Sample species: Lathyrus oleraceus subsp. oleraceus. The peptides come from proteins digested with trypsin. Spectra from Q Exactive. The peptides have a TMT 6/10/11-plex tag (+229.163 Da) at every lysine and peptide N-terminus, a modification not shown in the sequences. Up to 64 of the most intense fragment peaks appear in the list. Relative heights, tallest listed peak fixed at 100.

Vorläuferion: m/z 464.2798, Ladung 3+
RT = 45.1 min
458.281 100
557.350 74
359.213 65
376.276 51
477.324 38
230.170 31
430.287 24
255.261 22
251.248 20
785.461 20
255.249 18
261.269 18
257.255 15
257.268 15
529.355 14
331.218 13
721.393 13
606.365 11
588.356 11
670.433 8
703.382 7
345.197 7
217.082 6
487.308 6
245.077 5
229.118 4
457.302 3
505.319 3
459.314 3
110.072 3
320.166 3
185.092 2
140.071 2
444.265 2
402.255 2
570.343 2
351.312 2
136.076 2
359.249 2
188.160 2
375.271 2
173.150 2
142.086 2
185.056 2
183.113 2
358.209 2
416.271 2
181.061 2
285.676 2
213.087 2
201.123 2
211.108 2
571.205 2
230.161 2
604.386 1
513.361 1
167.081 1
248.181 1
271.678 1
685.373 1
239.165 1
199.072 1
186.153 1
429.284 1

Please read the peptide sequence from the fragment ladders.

Neutral precursor mass: 1389.818 Da, from m/z 464.2798 at charge 3+.

y series, C-terminal end first, starting from the mass of water plus a proton (19.018):
y1 376.276: +357.258 = K(+229.16)
y2 477.324: +101.048 = T
y3 606.365: +129.041 = E
y4 721.393: +115.028 = D
End of the y ladder to MH+: 669.43 = residues not identified by this step

b series, read from the N-terminus, starting from a proton (1.007):
b1 359.213: +358.206 = E with the terminal +229.16
b2 458.281: +99.068 = V
b3 557.350: +99.069 = V
b4 670.433: +113.083 = L/I
b5 785.461: +115.028 = D
Gap between the last b ion and the whole peptide (MH+, less water): 587.35 = residues not identified by this step

Matched to EVVLDETK, 1389.812 Da calc. The ladders do not distinguish L from I.

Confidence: high, 99%
Assigned peaks:
201.12 → int LD-28
217.08 → int DE-28
229.12 → int LD
230.16 → y2-18(2+)
230.17 → cleaved tag
239.17 → y2(2+)
245.08 → int DE
331.22 → a1
359.21 → b1
359.25 → y1-17
376.28 → y1
430.29 → a2
458.28 → b2
459.31 → y2-18
477.32 → y2
529.36 → a3
557.35 → b3
588.36 → y3-18
606.37 → y3
670.43 → b4
703.38 → y4-18
721.39 → y4
785.46 → b5